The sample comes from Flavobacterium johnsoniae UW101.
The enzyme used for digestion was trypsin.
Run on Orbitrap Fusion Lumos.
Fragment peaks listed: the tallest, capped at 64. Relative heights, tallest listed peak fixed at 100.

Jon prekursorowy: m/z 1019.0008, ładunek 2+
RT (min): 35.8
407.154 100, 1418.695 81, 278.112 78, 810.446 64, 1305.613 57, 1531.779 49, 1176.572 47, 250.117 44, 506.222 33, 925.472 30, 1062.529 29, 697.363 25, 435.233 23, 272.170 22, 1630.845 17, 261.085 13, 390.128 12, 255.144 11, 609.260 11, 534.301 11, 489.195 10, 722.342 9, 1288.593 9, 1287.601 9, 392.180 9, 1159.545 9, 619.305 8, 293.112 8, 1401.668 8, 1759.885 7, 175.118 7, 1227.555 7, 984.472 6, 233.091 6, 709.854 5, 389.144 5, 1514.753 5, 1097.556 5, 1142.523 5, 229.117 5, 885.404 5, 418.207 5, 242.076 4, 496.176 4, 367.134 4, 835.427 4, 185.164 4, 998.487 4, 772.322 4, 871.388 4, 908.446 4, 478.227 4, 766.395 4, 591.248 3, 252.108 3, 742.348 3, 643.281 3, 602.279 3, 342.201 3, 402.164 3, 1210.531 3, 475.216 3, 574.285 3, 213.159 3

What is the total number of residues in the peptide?
16 amino acid residues.

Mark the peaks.
* 175.118 = y1 +R
* 272.170 = y2 +P
* 435.233 = y3 +Y
* 534.301 = y4 +V
* 697.363 = y5 +Y
* 810.446 = y6 +I
* 925.472 = y7 +D
* 1062.529 = y8 +H
* 1176.572 = y9 +N
* 1305.613 = y10 +E
* 1418.695 = y11 +L
* 709.854 = y11²⁺
* 1531.779 = y12 +I
* 766.395 = y12²⁺
* 1630.845 = y13 +V
* 1759.885 = y14 +E
* 278.112 = b2 +NY
* 407.154 = b3 +E
* 506.222 = b4 +V
* 619.305 = b5 +I
* 1227.555 = b10
* 255.144 = y2-NH3
* 418.207 = y3-NH3
* 908.446 = y7-NH3
* 1159.545 = y9-NH3
* 1287.601 = y10-H2O
* 1288.593 = y10-NH3
* 1401.668 = y11-NH3
* 1514.753 = y12-NH3
* 261.085 = b2-NH3
* 389.144 = b3-H2O
* 390.128 = b3-NH3
* 489.195 = b4-NH3
* 602.279 = b5-NH3
* 1210.531 = b10-NH3
* 250.117 = a2
* 478.227 = a4
* 185.164 = internal VI-CO
* 213.159 = internal VI
* 229.117 = internal EV
* 252.108 = internal NH
* 293.112 = internal YE
* 342.201 = internal EVI
* 367.134 = internal NHD
* 392.180 = internal YEV
* 496.176 = internal ENHD

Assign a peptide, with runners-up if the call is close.
NYEVILENHDIYVYPR
Match probability: 99%

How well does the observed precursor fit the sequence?
Using the theoretical m/z of 1019.0074, one obtains an error of -6.5 ppm.

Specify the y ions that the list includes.
y1, y2, y3, y4, y5, y6, y7, y8, y9, y10, y11, y12, y13 and y14.

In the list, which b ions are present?
b2, b3, b4, b5 and b10.

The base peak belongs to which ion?
The peak at m/z 407.154 comes from b3, that is, the first 3 residues (NYE), charge 1+.